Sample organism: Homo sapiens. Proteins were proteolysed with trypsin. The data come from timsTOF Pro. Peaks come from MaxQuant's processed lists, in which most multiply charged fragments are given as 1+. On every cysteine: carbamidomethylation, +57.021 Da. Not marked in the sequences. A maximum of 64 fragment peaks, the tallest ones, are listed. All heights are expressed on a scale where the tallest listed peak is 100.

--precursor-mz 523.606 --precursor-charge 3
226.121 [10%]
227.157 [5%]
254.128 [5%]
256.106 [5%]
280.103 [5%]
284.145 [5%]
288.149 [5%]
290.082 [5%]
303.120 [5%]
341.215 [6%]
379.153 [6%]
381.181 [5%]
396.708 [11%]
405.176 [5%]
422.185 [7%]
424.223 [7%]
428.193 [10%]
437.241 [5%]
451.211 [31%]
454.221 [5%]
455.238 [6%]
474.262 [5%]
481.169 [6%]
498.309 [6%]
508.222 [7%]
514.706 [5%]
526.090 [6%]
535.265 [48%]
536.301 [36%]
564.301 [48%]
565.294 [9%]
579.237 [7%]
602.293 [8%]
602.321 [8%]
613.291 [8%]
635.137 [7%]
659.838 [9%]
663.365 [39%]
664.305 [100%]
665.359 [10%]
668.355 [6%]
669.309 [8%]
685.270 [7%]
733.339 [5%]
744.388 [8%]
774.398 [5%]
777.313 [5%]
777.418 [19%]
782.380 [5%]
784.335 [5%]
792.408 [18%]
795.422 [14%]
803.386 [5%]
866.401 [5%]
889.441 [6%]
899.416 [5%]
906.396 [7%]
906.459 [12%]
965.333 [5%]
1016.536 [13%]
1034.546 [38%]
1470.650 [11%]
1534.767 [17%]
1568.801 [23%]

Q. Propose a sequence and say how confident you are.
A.
* RMYIVNKEICSR (0.99)

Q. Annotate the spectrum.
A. b2 288.149, y6^2 396.708, y3 422.185, b3 451.211, y4 535.265, a4 536.301, b4 564.301, b5 663.365, y5 664.305, y6-18 774.398, b6 777.418, y6 792.408, y7 906.459, b8-18 1016.536, b8 1034.546, precursor 1568.801

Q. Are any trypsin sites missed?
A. 2 altogether: after R1 and K7.

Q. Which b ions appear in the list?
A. b2, b3, b4, b5, b6 and b8.

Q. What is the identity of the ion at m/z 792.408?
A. Peak m/z 792.408 -> y6: the last 6 residues (KEICSR), charge 1+.

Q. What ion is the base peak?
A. At m/z 664.305 the ion is y5, which denotes the last 5 residues (EICSR), charge 1+.